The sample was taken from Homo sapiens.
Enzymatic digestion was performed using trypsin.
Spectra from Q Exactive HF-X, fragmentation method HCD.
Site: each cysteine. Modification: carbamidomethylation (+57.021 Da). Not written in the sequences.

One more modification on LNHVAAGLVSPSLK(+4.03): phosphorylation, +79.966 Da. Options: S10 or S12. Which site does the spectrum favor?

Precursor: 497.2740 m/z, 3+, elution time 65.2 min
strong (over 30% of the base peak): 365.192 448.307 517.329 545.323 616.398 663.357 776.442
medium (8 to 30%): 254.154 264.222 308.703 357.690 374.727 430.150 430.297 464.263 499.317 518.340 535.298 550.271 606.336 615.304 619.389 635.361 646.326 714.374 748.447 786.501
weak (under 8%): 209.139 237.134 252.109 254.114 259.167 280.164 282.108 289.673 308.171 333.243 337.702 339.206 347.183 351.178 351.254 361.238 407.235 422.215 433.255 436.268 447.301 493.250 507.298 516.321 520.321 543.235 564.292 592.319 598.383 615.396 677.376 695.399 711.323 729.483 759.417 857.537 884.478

The modified site is S10, giving LNHVAAGLVS(+79.97)PSLK(+4.03). Take y3 at 351.254 and y4 at 448.307: this evidence fits S10 and not S12.

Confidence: very strong
Peak assignments: 209.14 (internal HV-CO), 237.13 (internal HV), 252.11 (internal NH), 259.17 (y5-H3PO4(2+)), 264.22 (y2), 308.17 (internal HVA), 308.70 (y6-H3PO4(2+)), 333.24 (y3-H2O), 347.18 (b3-H2O), 351.18 (internal NHV), 351.25 (y3), 357.69 (y6(2+)), 365.19 (b3), 422.22 (internal NHVA), 430.30 (y4-H2O), 436.27 (a4), 448.31 (y4), 464.26 (b4), 517.33 (y5-H3PO4), 535.30 (b5), 606.34 (b6), 615.30 (y5), 616.40 (y6-H3PO4), 635.36 (a7), 646.33 (b7-NH3), 663.36 (b7), 714.37 (y6), 729.48 (y7-H3PO4), 748.45 (a8), 759.42 (b8-NH3), 776.44 (b8), 786.50 (y8-H3PO4), 857.54 (y9-H3PO4), 884.48 (y8)